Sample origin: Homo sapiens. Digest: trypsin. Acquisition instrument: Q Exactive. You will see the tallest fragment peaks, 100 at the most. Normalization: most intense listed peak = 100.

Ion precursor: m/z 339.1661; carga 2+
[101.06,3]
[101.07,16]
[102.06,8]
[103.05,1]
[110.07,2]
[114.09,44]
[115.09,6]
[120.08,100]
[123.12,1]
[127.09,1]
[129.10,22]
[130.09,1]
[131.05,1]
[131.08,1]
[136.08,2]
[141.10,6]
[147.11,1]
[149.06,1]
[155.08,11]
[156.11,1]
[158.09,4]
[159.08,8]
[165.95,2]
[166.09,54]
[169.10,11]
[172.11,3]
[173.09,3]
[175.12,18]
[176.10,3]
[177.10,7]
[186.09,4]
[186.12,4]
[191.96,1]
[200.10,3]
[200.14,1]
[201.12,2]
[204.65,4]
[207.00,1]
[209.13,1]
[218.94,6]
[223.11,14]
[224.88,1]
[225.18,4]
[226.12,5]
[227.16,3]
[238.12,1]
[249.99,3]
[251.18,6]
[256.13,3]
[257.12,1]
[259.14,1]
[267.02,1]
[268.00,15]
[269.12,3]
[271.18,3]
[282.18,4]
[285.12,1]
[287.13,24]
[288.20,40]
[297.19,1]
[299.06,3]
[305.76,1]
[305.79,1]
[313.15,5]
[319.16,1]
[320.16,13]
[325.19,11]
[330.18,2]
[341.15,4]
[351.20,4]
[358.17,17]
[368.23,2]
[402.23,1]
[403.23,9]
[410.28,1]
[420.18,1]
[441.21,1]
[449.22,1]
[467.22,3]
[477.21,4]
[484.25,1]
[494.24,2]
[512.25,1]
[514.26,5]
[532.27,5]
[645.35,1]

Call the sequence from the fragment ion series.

The precursor m/z of 339.1661 at charge 2+ translates to a neutral mass of 676.318 Da.

y ions, from the C-terminus, starting at water plus a proton (19.018):
y1 166.09: +147.07 = F
y2 223.11: +57.02 = G
y3 320.16: +97.05 = P
From the last y ion up to MH+: 357.16 = an unresolved gap

Here is the b series, read from the N-terminus and starting from a proton (1.007):
b2 159.08: +158.07 = a gap consistent with A + S, or G + T
b3 287.13: +128.05 = Q
b4 358.17: +71.04 = A
b6 512.25: +154.08 = a gap consistent with G + P
From the last b ion to the whole peptide (MH+ - H2O): 147.06 = F

Sequence with mass gaps: <158.07>QAPGF.

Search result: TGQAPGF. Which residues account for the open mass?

158.07: TG, 158.069 by calculation
The whole peptide comes to 676.318 Da, against 676.318 measured.

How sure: good
What each peak is: y1 = 166.09, y2 = 223.11, y3 = 320.16, b2 = 159.08, b3 = 287.13, b4 = 358.17, b6 = 512.25, b3-H2O = 269.12, b4-NH3 = 341.15, b6-H2O = 494.24, a2 = 131.08, a3 = 259.14, a4 = 330.18, a6 = 484.25, internal GQA = 257.12, imm Q = 101.07, imm F = 120.08